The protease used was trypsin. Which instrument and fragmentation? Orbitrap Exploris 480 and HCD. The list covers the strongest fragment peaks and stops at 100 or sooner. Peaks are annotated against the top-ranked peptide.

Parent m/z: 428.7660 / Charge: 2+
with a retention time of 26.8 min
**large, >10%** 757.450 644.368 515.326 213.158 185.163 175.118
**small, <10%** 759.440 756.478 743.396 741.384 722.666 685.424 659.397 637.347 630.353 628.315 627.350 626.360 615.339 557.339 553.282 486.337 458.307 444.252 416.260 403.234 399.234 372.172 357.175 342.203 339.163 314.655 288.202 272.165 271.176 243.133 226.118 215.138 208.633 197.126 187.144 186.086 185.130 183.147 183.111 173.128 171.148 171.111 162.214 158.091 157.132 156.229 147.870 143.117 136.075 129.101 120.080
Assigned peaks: y1 at 175.118; y2 at 288.202; y3 at 416.260; y4 at 515.326; y5 at 644.368; y6 at 757.450; b2 at 213.158; b3 at 342.203; y1-NH3 at 158.091; y2-NH3 at 271.176; y3-NH3 at 399.234; y5-H2O at 626.360; a2 at 185.163; int LE-CO at 215.138; int LE at 243.133; int EVQ-H2O at 339.163; int EVQ at 357.175
Interpretation: VLEVQIR
Match confidence: 99%
PTMs: none | Molecular formula: C38H69N11O11 | Calculated monoisotopic mass: 855.5178 Da | Mass error: -0.4 ppm | Bonds covered: 6 of 6 | Order taken from the database: none